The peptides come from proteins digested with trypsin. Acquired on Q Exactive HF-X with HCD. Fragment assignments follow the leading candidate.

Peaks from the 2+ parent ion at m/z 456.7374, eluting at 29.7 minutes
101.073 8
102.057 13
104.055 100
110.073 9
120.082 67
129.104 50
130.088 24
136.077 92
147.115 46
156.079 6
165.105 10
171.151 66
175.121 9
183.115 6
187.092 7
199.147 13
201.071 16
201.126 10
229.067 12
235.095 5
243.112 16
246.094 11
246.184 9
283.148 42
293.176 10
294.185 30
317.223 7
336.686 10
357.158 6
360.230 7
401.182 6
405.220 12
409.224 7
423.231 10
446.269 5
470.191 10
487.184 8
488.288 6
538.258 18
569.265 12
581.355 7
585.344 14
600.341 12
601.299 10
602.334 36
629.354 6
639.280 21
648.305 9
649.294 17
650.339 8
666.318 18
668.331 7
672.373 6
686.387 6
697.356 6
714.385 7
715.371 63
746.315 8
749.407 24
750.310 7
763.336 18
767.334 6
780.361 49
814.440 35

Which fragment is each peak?
y1 +K (147.12); y2 +V (246.18); y3 +N (360.23); y4 +Q (488.29); y5 +N (602.33); y6 +F (749.41); y1-H2O (129.10); y1-NH3 (130.09); a2 (283.15); internal NQN (357.16); imm. Q (101.07); imm. F (120.08); imm. Y (136.08)

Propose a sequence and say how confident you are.
YFNQNVK (99%)